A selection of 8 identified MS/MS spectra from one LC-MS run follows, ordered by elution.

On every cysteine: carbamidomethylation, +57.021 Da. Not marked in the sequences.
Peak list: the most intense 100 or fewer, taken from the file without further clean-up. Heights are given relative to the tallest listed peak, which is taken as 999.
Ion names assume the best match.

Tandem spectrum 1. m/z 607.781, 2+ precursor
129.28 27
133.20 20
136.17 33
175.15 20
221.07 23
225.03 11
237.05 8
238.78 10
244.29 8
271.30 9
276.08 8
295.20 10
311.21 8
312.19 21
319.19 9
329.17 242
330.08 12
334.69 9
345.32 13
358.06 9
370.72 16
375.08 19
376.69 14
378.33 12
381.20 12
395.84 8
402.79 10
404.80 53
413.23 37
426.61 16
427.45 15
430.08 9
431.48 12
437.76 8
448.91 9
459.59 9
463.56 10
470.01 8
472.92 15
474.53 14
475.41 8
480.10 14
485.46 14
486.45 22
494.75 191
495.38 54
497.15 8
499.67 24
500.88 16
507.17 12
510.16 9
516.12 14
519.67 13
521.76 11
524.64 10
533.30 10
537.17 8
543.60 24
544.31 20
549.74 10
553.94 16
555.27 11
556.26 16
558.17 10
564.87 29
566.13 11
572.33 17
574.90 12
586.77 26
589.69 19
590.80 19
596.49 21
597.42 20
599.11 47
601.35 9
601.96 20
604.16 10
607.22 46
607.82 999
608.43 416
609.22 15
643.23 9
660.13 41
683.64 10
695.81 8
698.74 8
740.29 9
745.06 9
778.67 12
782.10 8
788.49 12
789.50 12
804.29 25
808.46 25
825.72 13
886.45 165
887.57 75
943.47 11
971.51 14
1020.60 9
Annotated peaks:
175.15 → y1 +R
329.17 → y3 +GP
572.33 → y5 +QD
413.23 → y7^2 +PR
494.75 → y8^2 +Y
643.23 → b5
886.45 → b7 +QD
943.47 → b8 +G
311.21 → y3-H2O
312.19 → y3-NH3
555.27 → y5-NH3
808.46 → y7-NH3
971.51 → y8-NH3
599.11 → prec-H2O^2
136.17 → immonium Y
887.57 → b7 13C
Best hit: (-17.03)-QDYPRQDGPR
Assignment confidence: 0.99
Other possibilities: none
Mods: cyclisation to pyroglutamate on the N-terminus; Formula: C51H75N17O18; Monoisotopic mass: 1213.5476 Da; Residues the ladder does not order: Q1-D2, P4-R5, Q6-D7

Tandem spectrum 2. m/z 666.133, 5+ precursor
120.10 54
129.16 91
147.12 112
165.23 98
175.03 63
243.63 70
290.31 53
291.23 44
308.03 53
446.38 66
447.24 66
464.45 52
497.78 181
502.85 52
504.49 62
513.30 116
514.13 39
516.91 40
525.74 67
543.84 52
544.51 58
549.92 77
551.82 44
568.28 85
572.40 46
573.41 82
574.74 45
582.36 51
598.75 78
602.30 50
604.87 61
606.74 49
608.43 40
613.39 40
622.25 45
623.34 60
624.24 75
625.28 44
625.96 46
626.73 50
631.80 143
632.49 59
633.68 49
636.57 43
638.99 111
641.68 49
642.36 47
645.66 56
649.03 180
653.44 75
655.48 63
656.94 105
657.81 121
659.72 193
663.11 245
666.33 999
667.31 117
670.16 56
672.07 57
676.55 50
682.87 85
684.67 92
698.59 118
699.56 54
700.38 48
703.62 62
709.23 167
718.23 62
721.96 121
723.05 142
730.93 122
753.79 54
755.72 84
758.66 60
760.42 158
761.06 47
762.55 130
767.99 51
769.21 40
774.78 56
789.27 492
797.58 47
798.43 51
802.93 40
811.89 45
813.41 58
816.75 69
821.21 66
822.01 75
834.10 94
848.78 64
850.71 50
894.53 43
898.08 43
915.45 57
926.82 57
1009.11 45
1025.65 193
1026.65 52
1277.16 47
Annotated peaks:
446.38 → y4
497.78 → y9^2
1025.65 → y20^2
525.74 → b9^2
582.36 → b10^2 +L
147.12 → a2
789.27 → y15-H2O^2 or y15-NH3^2
120.10 → immonium F
Best hit: SSDTQQHHELLSAVKAAQGTQDGSFEKAVTR
Assignment confidence: 0.99
Other possibilities: none
Mods: none; Formula: C139H224N44O51; Monoisotopic mass: 3325.6287 Da; Residues the ladder does not order: S1-E9, S12-D22, G23-K27, A28-R31

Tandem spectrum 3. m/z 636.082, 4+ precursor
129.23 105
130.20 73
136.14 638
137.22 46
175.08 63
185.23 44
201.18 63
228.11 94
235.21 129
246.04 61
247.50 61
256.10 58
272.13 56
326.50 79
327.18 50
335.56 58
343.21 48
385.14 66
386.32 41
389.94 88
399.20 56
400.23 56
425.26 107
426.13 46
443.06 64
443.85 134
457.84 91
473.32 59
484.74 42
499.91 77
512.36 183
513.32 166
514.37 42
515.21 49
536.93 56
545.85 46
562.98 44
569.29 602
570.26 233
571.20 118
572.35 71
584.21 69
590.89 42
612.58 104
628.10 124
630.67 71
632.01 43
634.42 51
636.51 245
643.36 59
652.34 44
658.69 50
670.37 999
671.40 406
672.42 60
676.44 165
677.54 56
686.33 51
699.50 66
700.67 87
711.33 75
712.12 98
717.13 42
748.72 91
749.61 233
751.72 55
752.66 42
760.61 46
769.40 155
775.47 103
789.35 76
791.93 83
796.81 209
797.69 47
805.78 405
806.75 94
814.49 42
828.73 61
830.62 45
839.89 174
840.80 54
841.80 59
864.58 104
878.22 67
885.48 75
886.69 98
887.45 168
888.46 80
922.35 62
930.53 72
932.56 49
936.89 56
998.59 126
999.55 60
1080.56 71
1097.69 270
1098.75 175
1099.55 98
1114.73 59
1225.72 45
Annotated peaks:
175.08 → y1 +R
425.26 → y3 +YS
512.36 → y4 +S
569.29 → y5 +G
670.37 → y6 +T
769.40 → y7 +V
932.56 → y8 +Y
864.58 → y16^2
686.33 → b6
814.49 → b7 +Q
885.48 → b8 +A
998.59 → b9 +L
1097.69 → b10 +V
1225.72 → b11 +K
699.50 → b13^2 +DG
805.78 → b15^2 +VL
887.45 → b16^2 +Y
652.34 → y6-H2O
1080.56 → b10-NH3
136.14 → immonium Y
570.26 → y5 13C
671.40 → y6 13C
999.55 → b9 13C
1098.75 → b10 13C
Best hit: QRGQESQALVKDGVLYVTGSYSR
Assignment confidence: 0.99
Other possibilities: none
Mods: none; Formula: C109H177N33O37; Monoisotopic mass: 2540.2983 Da; Residues the ladder does not order: Q1-S6, D12-G13, V14-L15, Y21-S22

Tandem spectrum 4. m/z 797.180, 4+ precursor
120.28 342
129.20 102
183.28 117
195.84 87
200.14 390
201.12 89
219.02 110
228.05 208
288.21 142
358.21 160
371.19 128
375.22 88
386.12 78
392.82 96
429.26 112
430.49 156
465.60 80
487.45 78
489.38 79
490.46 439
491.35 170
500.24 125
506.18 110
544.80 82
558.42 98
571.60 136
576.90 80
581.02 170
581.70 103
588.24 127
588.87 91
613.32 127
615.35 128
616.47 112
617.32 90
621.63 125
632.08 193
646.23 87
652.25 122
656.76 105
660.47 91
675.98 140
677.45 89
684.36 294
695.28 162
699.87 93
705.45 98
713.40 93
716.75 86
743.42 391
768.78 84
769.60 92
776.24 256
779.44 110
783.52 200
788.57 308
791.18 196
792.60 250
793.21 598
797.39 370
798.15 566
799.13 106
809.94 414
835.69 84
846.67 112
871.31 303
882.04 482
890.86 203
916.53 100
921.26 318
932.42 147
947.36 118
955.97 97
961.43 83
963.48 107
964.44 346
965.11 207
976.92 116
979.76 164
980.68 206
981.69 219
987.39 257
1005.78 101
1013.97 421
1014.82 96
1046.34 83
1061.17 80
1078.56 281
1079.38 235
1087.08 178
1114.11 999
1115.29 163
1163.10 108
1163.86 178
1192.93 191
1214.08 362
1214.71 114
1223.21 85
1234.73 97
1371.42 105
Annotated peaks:
371.19 → y3 +PVR
613.32 → y5 +NK
684.36 → y6 +A
783.52 → y7 +V
490.46 → y9^2 +PV
1078.56 → y10 +V
871.31 → y17^2
964.44 → y19^2 +SV
1013.97 → y20^2 +V
1114.11 → y22^2 +AE
1163.10 → y23^2 +V
1214.08 → y24^2 +T
228.05 → b2 +QV
375.22 → b3 +F
358.21 → b3-NH3
500.24 → b5-NH3
200.14 → a2
489.38 → a5
675.98 → y13^2 or y20^3
120.28 → immonium F
1079.38 → y10 13C
Best hit: QVFAANETVAEVSVFGGEKGSVPVVANKPVR
Assignment confidence: 0.99
Other possibilities: none
Mods: none; Formula: C142H229N39O44; Monoisotopic mass: 3184.6881 Da; Residues the ladder does not order: Q1-V2, A4-E7, A10-E11, S13-V14, F15-S21, P23-V24, N27-K28, P29-R31

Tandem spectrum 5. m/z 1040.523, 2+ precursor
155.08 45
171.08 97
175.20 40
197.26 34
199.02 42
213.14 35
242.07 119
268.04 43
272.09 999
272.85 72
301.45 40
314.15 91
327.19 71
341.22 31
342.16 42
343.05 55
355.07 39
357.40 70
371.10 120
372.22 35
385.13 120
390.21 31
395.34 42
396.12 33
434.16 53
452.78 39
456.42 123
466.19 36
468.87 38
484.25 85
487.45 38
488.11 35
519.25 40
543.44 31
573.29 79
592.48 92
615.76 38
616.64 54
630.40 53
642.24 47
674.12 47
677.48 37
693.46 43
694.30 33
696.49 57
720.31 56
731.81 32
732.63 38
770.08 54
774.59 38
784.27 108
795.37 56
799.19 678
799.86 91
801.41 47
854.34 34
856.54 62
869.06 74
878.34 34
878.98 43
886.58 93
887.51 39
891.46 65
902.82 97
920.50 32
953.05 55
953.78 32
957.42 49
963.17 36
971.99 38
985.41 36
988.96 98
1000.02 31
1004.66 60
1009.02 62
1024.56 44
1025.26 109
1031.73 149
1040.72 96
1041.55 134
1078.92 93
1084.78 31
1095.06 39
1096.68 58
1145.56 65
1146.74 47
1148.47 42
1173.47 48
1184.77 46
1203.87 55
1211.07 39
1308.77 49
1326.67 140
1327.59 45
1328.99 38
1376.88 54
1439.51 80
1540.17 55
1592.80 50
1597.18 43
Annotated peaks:
175.20 → y1 +R
272.09 → y2 +P
573.29 → y5 +VSD
886.58 → y8 +PTD
985.41 → y9 +V
1145.56 → y10 +C
799.19 → y15^2
171.08 → b2 +VA
242.07 → b3 +A
371.10 → b4 +E
484.25 → b5 +L
466.19 → b5-H2O
1031.73 → prec-H2O^2
372.22 → b4 13C
887.51 → y8 13C
1146.74 → y10 13C
Best hit: VAAELPGPSLCVPTDVSDPR
Assignment confidence: 0.99
Other possibilities: none
Mods: only the fixed ones; Formula: C89H146N24O31S; Monoisotopic mass: 2079.0307 Da; Residues the ladder does not order: V1-A2, P6-L10, P13-D15, V16-D18

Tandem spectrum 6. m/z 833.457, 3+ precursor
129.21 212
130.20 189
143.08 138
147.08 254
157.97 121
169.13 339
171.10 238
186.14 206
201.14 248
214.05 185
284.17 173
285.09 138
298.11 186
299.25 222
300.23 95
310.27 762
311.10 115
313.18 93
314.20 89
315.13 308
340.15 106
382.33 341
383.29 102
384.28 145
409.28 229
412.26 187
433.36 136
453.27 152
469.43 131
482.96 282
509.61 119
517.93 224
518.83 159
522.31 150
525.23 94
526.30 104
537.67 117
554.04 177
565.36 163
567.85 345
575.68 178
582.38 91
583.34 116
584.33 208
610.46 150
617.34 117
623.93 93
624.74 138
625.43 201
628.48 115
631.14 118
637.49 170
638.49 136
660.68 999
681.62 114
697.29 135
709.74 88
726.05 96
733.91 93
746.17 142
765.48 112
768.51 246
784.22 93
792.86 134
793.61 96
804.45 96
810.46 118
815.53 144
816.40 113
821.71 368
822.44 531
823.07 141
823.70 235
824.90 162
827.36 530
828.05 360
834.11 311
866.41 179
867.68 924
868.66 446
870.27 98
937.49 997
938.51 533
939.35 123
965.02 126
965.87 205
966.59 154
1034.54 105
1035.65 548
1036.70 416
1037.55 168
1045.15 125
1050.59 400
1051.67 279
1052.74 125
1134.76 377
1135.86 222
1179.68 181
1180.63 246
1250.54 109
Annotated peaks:
147.08 → y1 +K
310.27 → y2 +Y
409.28 → y3 +V
522.31 → y4 +L
637.49 → y5 +D
765.48 → y6 +Q
822.44 → y7 +G
937.49 → y8 +D
469.43 → y8^2
1050.59 → y9 +I
1179.68 → y10 +E
1250.54 → y11 +A
171.10 → b2 +AV
284.17 → b3 +I
412.26 → b5 +GA
768.51 → b8 +LKD
482.96 → b10^2 +VP
1035.65 → b11 +A
1134.76 → b12 +V
567.85 → b12^2
660.68 → b14^2 +NA
867.68 → b18^2
804.45 → y7-H2O
938.51 → y8 13C
1036.70 → b11 13C
1051.67 → y9 13C
1135.86 → b12 13C
Best hit: AVIGALKDVPAVNAEIDGQDLVYK
Assignment confidence: 0.99
Other possibilities: none
Mods: none; Formula: C112H184N28O36; Monoisotopic mass: 2497.3428 Da; Residues the ladder does not order: A1-V2, G4-A5, L6-D8, V9-P10

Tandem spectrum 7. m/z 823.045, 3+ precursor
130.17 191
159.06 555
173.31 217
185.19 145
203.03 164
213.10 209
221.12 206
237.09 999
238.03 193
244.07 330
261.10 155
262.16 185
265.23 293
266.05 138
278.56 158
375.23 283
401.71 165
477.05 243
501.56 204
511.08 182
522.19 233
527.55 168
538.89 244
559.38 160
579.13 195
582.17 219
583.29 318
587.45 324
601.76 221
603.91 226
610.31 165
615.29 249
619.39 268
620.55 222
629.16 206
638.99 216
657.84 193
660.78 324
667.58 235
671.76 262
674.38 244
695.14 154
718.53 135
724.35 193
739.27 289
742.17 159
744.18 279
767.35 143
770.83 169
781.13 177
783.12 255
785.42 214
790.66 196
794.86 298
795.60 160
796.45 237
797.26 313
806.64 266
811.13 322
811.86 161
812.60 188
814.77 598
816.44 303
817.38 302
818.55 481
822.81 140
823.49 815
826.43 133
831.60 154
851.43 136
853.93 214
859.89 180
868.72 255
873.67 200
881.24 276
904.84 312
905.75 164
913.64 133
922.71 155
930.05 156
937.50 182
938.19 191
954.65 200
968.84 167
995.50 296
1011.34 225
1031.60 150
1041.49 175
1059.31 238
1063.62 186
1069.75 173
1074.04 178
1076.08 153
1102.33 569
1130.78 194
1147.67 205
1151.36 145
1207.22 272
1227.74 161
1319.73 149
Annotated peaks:
583.29 → y5
1319.73 → y12
660.78 → y12^2
1102.33 → y20^2
265.23 → b2 +TY
130.17 → y1-NH3
237.09 → a2
159.06 → immonium W
Best hit: TYGSFTFNETTGAWSYALDHAK
Assignment confidence: 0.90
Other possibilities: none
Mods: none; Formula: C113H155N27O36; Monoisotopic mass: 2466.1128 Da; Residues the ladder does not order: T1-Y2, G3-T10, T11-A17, L18-K22

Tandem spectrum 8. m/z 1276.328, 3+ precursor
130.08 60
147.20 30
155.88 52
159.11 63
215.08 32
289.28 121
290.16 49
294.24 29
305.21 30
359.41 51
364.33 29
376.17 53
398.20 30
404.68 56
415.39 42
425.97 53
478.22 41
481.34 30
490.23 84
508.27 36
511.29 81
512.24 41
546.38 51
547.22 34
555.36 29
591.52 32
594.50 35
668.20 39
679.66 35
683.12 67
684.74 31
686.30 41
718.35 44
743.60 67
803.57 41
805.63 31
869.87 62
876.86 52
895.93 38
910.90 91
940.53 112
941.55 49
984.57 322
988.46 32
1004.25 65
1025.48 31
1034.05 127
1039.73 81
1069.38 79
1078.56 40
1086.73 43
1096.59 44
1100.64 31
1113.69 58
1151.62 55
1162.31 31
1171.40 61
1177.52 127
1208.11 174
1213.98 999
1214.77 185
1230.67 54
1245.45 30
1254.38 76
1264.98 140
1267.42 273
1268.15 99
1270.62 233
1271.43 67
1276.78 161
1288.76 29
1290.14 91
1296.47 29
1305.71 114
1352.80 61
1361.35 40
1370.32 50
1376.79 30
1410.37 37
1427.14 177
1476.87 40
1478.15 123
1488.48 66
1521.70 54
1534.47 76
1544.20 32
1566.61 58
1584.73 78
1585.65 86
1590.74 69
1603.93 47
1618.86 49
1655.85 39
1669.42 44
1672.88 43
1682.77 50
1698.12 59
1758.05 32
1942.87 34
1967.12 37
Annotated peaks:
147.20 → y1 +K
289.28 → y3 +AA
546.38 → y6 +AAD
803.57 → y8 +KE
940.53 → y9 +H
1039.73 → y10 +V
1655.85 → y16
1967.12 → y19 +PIT
1177.52 → y22^2 +EAW
1305.71 → y25^2 +AGE
1427.14 → y27^2 +NQ
1669.42 → y32^2
1213.98 → y35^3 +PGF
490.23 → b5
1288.76 → b13
1603.93 → b16 +GEE
1086.73 → b21^2
1208.11 → b24^2 +AAT
130.08 → y1-NH3
1585.65 → b16-H2O
159.11 → immonium W
941.55 → y9 13C
Best hit: STPGFGITLTNQAGEEAWPITAATFILVHKEAADAAK
Assignment confidence: 0.99
Other possibilities: none
Mods: none; Formula: C173H268N44O54; Monoisotopic mass: 3825.9578 Da; Residues the ladder does not order: S1-T2, P3-F5, G6-T10, N11-Q12, G14-E15, A17-W18, P19-T21, A22-T24, F25-L27, K30-E31, A32-D34

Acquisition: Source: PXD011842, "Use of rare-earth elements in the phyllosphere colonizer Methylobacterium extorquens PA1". The sample was sourced from Methylorubrum extorquens PA1. Recorded for this sample: strain: PA1; material: bacterial cells; setting: in planta (Arabidopsis thaliana phyllosphere). Peptides were generated by digestion with trypsin. Data were collected with HCD fragmentation on Orbitrap Fusion. The fragment scans are low resolution (about ±0.5 m/z).